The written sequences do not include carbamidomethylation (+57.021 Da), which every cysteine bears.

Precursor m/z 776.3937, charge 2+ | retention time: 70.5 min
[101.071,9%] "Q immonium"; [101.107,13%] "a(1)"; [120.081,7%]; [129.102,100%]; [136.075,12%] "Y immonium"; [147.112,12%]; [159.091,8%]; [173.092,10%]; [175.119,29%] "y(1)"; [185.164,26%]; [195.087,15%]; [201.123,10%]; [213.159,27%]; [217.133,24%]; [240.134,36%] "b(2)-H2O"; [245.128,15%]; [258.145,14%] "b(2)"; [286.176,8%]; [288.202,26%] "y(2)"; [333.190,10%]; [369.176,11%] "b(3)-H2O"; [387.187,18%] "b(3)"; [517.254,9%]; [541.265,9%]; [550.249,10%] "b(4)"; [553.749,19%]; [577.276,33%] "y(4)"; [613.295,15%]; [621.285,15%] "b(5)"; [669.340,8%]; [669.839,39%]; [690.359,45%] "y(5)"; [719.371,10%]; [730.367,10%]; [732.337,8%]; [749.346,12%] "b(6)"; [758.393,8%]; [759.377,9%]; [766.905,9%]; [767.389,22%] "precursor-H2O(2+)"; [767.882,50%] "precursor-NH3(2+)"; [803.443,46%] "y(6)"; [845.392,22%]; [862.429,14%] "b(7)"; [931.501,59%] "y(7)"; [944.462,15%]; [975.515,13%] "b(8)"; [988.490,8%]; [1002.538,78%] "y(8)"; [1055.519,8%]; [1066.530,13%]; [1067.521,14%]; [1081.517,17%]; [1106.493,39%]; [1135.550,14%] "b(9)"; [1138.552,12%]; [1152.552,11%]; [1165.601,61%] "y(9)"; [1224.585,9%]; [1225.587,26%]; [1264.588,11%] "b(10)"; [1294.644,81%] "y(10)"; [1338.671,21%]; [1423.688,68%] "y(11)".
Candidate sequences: {"KEEYAQLLCELR": "almost certain, 99%"}
Modified residues: only the fixed ones
Elemental formula: C67H110N18O22S
Precursor error: -2.2 ppm
Intensity explained: 55%
Bonds covered: 11 of 11
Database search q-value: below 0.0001
Measured neutral mass: 1550.773 Da

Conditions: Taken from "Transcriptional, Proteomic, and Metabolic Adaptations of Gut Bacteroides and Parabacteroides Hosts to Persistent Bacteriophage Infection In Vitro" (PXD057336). Peptides were generated by digestion with trypsin. Precursors were fragmented using HCD; instrument: Orbitrap Exploris 480.